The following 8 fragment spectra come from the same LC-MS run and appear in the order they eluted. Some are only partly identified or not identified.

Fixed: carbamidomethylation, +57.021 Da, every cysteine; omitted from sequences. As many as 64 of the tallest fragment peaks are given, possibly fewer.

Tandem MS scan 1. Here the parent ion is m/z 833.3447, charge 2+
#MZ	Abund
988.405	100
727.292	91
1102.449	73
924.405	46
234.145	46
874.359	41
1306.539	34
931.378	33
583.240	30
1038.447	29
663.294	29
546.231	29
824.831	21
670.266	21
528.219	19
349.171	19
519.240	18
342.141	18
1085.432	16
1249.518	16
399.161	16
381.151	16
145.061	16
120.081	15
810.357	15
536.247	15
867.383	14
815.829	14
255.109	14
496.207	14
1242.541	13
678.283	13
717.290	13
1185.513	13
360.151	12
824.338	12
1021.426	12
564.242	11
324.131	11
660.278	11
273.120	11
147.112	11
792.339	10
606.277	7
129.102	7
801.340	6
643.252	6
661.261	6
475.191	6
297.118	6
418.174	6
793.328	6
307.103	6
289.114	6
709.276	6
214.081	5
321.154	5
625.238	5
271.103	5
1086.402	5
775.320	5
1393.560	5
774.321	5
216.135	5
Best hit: AGSGSGFNGGFGSSM(+15.99)DSK
Estimated probability: 99%
Runners-up: none close
Fragment matches:
988.41: y10
727.29: y7
1102.45: y11
924.41: y10-CH4SO
234.15: y2
874.36: y8
1306.54: y13
931.38: y9
583.24: y5
1038.45: y11-CH4SO
663.29: y7-CH4SO
546.23: b7-H2O
824.83: prec-NH3 2+
670.27: y6
349.17: y3
519.24: y5-CH4SO
342.14: b5-H2O
1085.43: y11-NH3
1249.52: y12
399.16: b6-H2O
145.06: internal GS
120.08: imm F
810.36: y8-CH4SO
536.25: a7
867.38: y9-CH4SO
255.11: b4-H2O
496.21: y4
1242.54: y13-CH4SO
678.28: b8
717.29: b9-H2O
1185.51: y12-CH4SO
360.15: b5
824.34: prec-H2O 2+
564.24: b7
660.28: b8-H2O
273.12: b4
147.11: y1
606.28: y6-CH4SO
129.10: y1-H2O
801.34: prec-CH4SO 2+
661.26: b8-NH3
289.11: internal GSGS
709.28: y7-H2O
1393.56: y14
774.32: b10-H2O
216.14: y2-H2O

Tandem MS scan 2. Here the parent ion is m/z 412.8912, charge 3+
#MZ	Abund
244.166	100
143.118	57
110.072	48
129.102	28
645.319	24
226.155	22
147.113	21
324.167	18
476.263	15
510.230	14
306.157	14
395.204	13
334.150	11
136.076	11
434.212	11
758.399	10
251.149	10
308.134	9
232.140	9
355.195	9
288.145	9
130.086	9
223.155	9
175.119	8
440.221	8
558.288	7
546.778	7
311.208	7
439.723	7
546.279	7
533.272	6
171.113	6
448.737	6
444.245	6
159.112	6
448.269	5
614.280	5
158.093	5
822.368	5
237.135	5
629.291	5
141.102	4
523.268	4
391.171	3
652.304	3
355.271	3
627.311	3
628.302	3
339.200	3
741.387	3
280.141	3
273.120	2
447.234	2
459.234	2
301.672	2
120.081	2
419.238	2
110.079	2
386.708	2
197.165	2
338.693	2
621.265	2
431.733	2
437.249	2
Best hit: (+42.01)-ISVHISNAEPK
Estimated probability: 99%
Runners-up: none close
Fragment matches:
244.17: y2
110.07: imm H
129.10: y1-H2O
645.32: y6
226.16: y2-H2O
147.11: y1
324.17: internal SVH
306.16: internal SVH-H2O
758.40: y7
355.20: y3-H2O
130.09: y1-NH3
440.22: y8-NH3 2+ isotope
558.29: y5
439.72: y8-NH3 2+
444.25: y4
627.31: y6-H2O
273.12: internal SNA
437.25: internal SVHI

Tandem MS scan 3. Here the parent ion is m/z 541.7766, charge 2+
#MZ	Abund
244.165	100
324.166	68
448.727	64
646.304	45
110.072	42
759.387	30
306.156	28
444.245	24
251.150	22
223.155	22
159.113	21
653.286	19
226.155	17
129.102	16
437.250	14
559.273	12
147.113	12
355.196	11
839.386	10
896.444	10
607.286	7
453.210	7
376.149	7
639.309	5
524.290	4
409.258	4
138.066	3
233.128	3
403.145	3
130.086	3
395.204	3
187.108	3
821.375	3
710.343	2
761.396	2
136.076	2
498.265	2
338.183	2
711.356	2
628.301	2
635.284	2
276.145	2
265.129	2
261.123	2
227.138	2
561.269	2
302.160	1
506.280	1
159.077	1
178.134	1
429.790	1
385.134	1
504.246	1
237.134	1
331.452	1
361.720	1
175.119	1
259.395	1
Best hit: SVHISN(+0.98)AEPK
Estimated probability: 99%
Runners-up: none close
Fragment matches:
244.17: y2
324.17: b3
448.73: y8 2+
646.30: y6
110.07: imm H
759.39: y7
306.16: b3-H2O
444.25: y4
251.15: internal HI
223.16: internal HI-CO
159.11: a2
226.16: y2-H2O
129.10: y1-H2O
437.25: b4
559.27: y5
147.11: y1
355.20: y3-H2O
839.39: b8
896.44: y8
453.21: internal HISN(+0.98)
639.31: b6
409.26: a4
403.15: internal SN(+0.98)AE
130.09: y1-NH3
187.11: b2
821.38: b8-H2O
710.34: b7
498.27: y9 2+
338.18: internal HIS
227.14: y2-NH3
237.13: internal VH

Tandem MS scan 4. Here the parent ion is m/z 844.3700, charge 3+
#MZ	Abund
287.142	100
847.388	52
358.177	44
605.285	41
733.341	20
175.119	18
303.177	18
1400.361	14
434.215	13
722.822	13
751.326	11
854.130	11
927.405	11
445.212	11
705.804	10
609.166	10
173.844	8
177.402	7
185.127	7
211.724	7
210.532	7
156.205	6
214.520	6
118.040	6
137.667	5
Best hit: (+42.01)-MLASQQNQSGPSGNNQNQGNMQR
Estimated probability: 90%
Runners-up: none close
Fragment matches:
287.14: b2
847.39: y7
358.18: b3
605.29: y5
733.34: y6
175.12: y1
303.18: y2
434.22: y3
722.82: y13 2+
751.33: y14 2+
445.21: b4
185.13: internal LA

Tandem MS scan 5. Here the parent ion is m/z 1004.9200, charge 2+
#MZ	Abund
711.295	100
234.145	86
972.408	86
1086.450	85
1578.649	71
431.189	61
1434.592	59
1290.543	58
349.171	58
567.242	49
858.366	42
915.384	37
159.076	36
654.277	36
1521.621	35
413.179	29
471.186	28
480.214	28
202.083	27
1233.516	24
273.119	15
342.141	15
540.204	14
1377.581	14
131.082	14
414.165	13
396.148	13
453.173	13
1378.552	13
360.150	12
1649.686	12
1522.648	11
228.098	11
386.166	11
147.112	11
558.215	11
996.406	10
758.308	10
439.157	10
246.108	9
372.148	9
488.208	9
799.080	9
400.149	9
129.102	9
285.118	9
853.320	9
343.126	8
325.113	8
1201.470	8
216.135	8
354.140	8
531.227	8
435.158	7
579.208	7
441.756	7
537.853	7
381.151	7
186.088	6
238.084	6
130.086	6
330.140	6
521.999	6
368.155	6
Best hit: SASNAGSGSGFNGGFGSSMDSK
Estimated probability: 99%
Runners-up: none close
Fragment matches:
711.30: y7
234.15: y2
972.41: y10
1086.45: y11
1578.65: y17
431.19: b5
1434.59: y15
1290.54: y13
349.17: y3
567.24: y5
858.37: y8
915.38: y9
159.08: b2
654.28: y6
1521.62: y16
413.18: b5-H2O
471.19: b6-NH3
480.21: y4
202.08: internal SN
1233.52: y12
273.12: internal ASN
342.14: b4-H2O
1377.58: y14
131.08: a2
414.17: b5-NH3
360.15: b4
1649.69: y18
228.10: b3-H2O
147.11: y1
558.22: b7-NH3
996.41: prec-NH3 2+
758.31: b10-H2O
246.11: b3
488.21: b6
129.10: y1-H2O
343.13: b4-NH3
216.14: y2-H2O
186.09: internal NA
130.09: y1-NH3
330.14: internal SNAG

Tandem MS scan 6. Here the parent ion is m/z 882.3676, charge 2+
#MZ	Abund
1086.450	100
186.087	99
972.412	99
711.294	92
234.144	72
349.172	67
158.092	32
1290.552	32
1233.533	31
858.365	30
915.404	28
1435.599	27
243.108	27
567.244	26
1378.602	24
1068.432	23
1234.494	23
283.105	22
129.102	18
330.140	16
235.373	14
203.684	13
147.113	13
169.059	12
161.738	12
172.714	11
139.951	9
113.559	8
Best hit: NAGSGSGFNGGFGSSMDSK
Estimated probability: 99%
Runners-up: none close
Fragment matches:
1086.45: y11
186.09: b2
972.41: y10
711.29: y7
234.14: y2
349.17: y3
158.09: a2
1290.55: y13
858.37: y8
243.11: b3
567.24: y5
1068.43: y11-H2O
129.10: y1-H2O
330.14: b4
147.11: y1
169.06: b2-NH3

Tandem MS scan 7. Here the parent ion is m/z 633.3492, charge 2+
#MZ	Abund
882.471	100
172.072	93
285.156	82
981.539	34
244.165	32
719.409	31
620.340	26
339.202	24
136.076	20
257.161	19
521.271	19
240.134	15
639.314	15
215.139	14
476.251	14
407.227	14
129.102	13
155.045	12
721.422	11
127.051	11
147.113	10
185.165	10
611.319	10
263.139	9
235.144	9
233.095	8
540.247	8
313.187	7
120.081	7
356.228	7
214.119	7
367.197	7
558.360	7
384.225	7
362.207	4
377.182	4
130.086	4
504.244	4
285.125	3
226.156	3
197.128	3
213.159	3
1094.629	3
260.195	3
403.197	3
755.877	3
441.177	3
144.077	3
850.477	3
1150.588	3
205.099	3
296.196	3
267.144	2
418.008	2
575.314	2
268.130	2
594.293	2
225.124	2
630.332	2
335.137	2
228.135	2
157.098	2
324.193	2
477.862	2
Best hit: GNLVYVVNYPK
Estimated probability: 99%
Runners-up: none close
Fragment matches:
882.47: y7
172.07: b2
285.16: b3
981.54: y8
244.17: y2
719.41: y6
620.34: y5
136.08: imm Y
257.16: a3
521.27: y4
476.25: internal YVVN
407.23: y3
129.10: y1-H2O
155.05: b2-NH3
147.11: y1
185.17: internal LV-CO
263.14: internal VY
235.14: internal VY-CO
313.19: internal VVN
356.23: a4
214.12: internal VN
367.20: b4-NH3
384.23: b4
362.21: internal VYV
377.18: internal VNY
130.09: y1-NH3
504.24: y4-NH3
226.16: y2-H2O
213.16: internal LV
1094.63: y9
144.08: a2
267.14: b3-H2O
268.13: b3-NH3
228.14: internal NL

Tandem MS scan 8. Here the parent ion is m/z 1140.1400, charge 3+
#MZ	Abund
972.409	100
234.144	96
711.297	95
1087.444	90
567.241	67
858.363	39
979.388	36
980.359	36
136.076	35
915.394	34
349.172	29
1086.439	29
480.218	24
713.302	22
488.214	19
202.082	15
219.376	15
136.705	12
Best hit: NSYSGSNSGAAIGWGSASNAGSGSGFN(+0.98)GGFGSSMDSK
Estimated probability: 60%
Runners-up: NSYSGSN(+0.98)SGAAIGWGSASNAGSGSGFNGGFGSSMDSK (15%); NSYSGSNSGAAIGWGSASN(+0.98)AGSGSGFNGGFGSSMDSK (10%); N(+0.98)SYSGSNSGAAIGWGSASNAGSGSGFNGGFGSSMDSK (5%)
Fragment matches, taking the likeliest candidate:
972.41: y10
234.14: y2
711.30: y7
1087.44: y11
567.24: y5
858.36: y8
979.39: b11-NH3
136.08: imm Y
915.39: y9
349.17: y3
480.22: y4
202.08: b2

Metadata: The specimen is from Homo sapiens. Fragmentation method: HCD.